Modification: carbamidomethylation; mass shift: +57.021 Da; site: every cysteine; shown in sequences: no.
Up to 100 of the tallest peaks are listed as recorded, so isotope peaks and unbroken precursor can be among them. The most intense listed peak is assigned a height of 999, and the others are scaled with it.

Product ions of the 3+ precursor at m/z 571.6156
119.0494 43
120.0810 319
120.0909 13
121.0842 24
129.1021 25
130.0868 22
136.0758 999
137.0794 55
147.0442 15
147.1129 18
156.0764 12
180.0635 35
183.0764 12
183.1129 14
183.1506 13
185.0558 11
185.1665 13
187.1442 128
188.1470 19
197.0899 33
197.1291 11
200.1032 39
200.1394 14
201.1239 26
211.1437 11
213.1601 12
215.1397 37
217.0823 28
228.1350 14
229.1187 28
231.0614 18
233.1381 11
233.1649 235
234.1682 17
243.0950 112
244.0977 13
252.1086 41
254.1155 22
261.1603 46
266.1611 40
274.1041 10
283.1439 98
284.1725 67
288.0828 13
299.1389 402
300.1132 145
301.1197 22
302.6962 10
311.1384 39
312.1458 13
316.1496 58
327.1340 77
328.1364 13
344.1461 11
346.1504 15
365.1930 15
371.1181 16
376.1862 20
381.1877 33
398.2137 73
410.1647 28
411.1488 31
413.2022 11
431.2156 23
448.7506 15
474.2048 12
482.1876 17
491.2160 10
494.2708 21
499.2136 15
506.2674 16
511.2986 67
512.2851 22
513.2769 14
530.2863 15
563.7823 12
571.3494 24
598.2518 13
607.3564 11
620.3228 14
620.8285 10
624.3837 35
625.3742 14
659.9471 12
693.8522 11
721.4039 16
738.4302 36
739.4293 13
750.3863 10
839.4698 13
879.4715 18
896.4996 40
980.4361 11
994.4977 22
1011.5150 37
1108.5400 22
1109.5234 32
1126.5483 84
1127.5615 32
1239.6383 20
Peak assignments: 147.1129 y(1) +K; 284.1725 y(2) +H; 398.2137 y(3) +N; 511.2986 y(4) +L; 624.3837 y(5) +L; 738.4302 y(6) +N; 839.4698 y(7) +T; 896.4996 y(8) +G; 448.7506 y(8) 2+; 1011.5150 y(9) +D; 506.2674 y(9) 2+; 1126.5483 y(10) +D; 563.7823 y(10) 2+; 1239.6383 y(11) +L; 620.3228 y(11) 2+; 693.8522 y(12) 2+ +F; 327.1340 b(2) +YY; 474.2048 b(3) +F; 129.1021 y(1)-H2O; 130.0868 y(1)-NH3; 266.1611 y(2)-H2O; 381.1877 y(3)-NH3; 494.2708 y(4)-NH3; 607.3564 y(5)-NH3; 721.4039 y(6)-NH3; 879.4715 y(8)-NH3; 994.4977 y(9)-NH3; 1108.5400 y(10)-H2O; 1109.5234 y(10)-NH3; 299.1389 a(2); 200.1394 internal NL-CO; 201.1239 internal LD-CO; 228.1350 internal NL; 229.1187 internal LD; 231.0614 internal DD; 233.1649 internal FL-CO; 252.1086 internal NH; 261.1603 internal FL; 274.1041 internal DGT; 283.1439 internal YF-CO; 288.0828 internal DDG; 311.1384 internal YF; 344.1461 internal LDD; 365.1930 internal LNH; 376.1862 internal FLD; 491.2160 internal FLDD; 120.0810 immonium F; 136.0758 immonium Y; 121.0842 immonium F M+1; 137.0794 immonium Y M+1; 234.1682 internal FL-CO M+1; 328.1364 b(2) M+1; 620.8285 y(11) 2+ M+1; 739.4293 y(6) M+1; 1127.5615 y(10) M+1
Best match: YYFLDDGTNLLNHK
Match probability: 0.99
Runners-up: n/a
Modified residues: none
Intensity explained: 74%
Bond coverage: 12 of 13
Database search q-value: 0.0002
Protein's organism: Caenorhabditis elegans
Neutral mass: 1711.825 Da

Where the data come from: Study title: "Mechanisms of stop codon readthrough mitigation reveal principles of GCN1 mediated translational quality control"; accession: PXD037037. Species listed for the study: Caenorhabditis elegans and Homo sapiens. Proteolysis: trypsin. Data were collected with HCD fragmentation on Q Exactive HF.